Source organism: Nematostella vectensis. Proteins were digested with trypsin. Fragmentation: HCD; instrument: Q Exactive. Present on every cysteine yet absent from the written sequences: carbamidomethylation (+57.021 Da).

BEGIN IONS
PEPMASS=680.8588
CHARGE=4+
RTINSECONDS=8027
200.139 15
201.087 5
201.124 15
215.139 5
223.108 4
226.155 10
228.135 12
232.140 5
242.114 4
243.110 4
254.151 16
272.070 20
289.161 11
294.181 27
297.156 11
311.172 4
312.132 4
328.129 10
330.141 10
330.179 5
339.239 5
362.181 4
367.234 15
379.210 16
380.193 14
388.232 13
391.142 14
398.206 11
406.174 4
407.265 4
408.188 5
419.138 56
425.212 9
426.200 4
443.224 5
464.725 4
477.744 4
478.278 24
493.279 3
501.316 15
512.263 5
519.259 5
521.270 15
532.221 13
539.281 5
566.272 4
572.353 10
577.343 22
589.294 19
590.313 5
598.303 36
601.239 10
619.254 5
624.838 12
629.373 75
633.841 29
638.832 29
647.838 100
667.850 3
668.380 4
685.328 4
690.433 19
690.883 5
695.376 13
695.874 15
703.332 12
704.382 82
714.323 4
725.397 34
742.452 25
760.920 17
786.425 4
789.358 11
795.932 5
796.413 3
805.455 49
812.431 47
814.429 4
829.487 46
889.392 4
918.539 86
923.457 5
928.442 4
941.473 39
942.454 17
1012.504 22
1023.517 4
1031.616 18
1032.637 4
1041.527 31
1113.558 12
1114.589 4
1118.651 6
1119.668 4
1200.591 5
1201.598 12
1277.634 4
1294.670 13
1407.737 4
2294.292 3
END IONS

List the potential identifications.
{"ELHWHPQLPGVLISTAESGFNIFK": "99%"}

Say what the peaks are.
200.139 = internal NI-CO | 201.087 = internal AE | 201.124 = internal IS | 215.139 = a2 | 228.135 = internal NI | 254.151 = internal PGV | 294.181 = y2 | 362.181 = b3-H2O | 367.234 = internal LPGV | 380.193 = b3 | 398.206 = y7-NH3++ | 406.174 = internal SGFN | 407.265 = y3 | 464.725 = b7++ | 493.279 = internal PQLPG | 512.263 = b8-H2O++ | 521.270 = b8++ | 566.272 = b4 | 589.294 = b10-H2O++ | 598.303 = b10++ | 638.832 = b11-H2O++ | 647.838 = b11++ | 668.380 = y5 | 695.376 = b12-H2O++ | 695.874 = b12-H2O++ isotope | 703.332 = b5 | 704.382 = b12++ | 725.397 = y6 | 760.920 = b13++ | 795.932 = b14-NH3++ | 812.431 = y7 | 923.457 = y8-H2O | 928.442 = b7 | 941.473 = y8 | 1012.504 = y9 | 1023.517 = b8-H2O | 1041.527 = b8 | 1113.558 = y10 | 1200.591 = y11 | 1277.634 = b11-NH3 | 1294.670 = b11